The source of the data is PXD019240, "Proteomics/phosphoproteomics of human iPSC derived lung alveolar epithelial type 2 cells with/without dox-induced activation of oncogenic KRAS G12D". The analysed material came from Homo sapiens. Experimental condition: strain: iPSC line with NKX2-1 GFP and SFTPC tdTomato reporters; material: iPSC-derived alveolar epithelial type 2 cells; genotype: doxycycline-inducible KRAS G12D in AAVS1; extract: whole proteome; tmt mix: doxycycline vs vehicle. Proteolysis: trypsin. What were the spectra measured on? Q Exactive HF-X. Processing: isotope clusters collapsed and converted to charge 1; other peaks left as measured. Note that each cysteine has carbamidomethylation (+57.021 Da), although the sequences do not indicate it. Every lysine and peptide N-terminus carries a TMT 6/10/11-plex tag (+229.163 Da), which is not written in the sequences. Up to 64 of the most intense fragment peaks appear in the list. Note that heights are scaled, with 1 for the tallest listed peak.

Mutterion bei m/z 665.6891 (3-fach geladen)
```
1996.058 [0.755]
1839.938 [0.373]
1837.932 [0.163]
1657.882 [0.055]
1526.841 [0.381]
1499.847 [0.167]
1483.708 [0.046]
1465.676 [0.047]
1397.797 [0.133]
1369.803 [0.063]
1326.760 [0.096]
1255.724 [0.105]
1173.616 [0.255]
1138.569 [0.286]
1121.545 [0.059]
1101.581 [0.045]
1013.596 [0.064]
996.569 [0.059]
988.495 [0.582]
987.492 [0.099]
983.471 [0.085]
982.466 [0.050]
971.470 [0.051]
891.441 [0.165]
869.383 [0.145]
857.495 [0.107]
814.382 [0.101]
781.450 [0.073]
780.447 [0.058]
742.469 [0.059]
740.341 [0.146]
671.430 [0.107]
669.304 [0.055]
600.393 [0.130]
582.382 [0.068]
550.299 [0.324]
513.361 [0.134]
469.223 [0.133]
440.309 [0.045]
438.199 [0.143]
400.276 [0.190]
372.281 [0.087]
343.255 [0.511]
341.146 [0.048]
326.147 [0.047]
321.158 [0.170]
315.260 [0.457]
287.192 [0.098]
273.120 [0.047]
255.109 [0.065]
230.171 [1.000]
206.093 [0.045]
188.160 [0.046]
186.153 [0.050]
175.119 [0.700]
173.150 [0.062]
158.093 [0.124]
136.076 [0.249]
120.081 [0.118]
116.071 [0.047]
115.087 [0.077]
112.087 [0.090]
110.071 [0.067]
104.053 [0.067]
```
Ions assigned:
  230.171 intact tag
  175.119 y1
  1526.841 b13
  1138.569 y9
  136.076 imm. Y
  400.276 b2
  321.158 y2-17
  740.341 y6
  869.383 y7
  513.361 b3
  1397.797 b12
  469.223 y3
  600.393 b4
  158.093 y1-17
  671.430 b5
  857.495 b7
  1255.724 b10
  287.192 b1
  1326.760 b11
  112.087 imm. R-17
  372.281 a2
  582.382 b4-18
  104.053 imm. M
  1013.596 b8
  1369.803 a12
  996.569 b8-17
  742.469 b6
  1121.545 y9-17
  669.304 y5
  1657.882 b14
  982.466 y8
  1465.676 y13-17
  326.147 y5-18^2+
Assignment: GIISAADRLEAAEMYR
Estimated probability: 99%
Competing matches: none
Elemental formula: C83[13C]4H144N23[15N]O27S
Calculated monoisotopic mass: 1994.0458 Da
Share of listed intensity explained: 51%
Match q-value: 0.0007
Protein match: Uridine 5'-monophosphate synthase (UMPS, P11172)
Location: 452-467
Species: Homo sapiens
Neutral mass: 1994.045 Da